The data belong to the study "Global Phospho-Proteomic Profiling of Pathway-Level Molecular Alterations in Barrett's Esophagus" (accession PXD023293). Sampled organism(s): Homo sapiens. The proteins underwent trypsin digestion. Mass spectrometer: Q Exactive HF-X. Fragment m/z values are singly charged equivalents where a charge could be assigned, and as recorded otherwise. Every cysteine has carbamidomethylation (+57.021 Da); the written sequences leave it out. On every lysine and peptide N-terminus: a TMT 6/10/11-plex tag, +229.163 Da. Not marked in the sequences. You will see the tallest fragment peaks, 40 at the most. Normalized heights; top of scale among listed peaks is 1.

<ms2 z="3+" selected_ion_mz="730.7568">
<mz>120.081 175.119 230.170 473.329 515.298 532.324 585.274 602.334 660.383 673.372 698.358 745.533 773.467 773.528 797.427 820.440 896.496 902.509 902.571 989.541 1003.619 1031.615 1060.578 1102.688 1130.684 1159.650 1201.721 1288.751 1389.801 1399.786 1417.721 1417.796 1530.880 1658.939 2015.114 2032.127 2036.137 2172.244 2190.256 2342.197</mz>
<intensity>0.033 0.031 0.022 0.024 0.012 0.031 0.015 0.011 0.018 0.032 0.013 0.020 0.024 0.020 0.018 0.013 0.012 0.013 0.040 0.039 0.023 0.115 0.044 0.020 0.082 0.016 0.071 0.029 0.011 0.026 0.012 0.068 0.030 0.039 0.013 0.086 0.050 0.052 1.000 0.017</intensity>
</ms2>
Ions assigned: 120.081 immonium F | 175.119 y(1) | 230.170 cleaved tag | 515.298 y(4)-17 | 532.324 y(4) | 660.383 y(5) | 745.533 a(3) | 773.467 y(6) | 773.528 b(3) | 902.509 y(7) | 902.571 b(4) | 989.541 y(8) | 1003.619 a(5) | 1031.615 b(5) | 1060.578 y(9) | 1102.688 a(6) | 1130.684 b(6) | 1159.650 y(10) | 1201.721 b(7) | 1288.751 b(8) | 1389.801 a(9) | 1399.786 b(9)-18 | 1417.721 y(12) | 1417.796 b(9) | 1530.880 b(10) | 1658.939 b(11) | 2190.256 parent
Sequences that fit: {"KSVEEVASEIQPFLR": "99%"}
Molecular formula: C93[13C]8H166N22[15N]2O29 | Monoisotopic mass: 2189.2462 Da | Backbone bonds with an ion: 10 of 14 | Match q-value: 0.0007 | Protein: Desmoplakin (DSP, P15924) | Organism: Homo sapiens | Neutral mass: 2189.249 Da | Order not fixed by the main ion series: K1-V3, P12-L14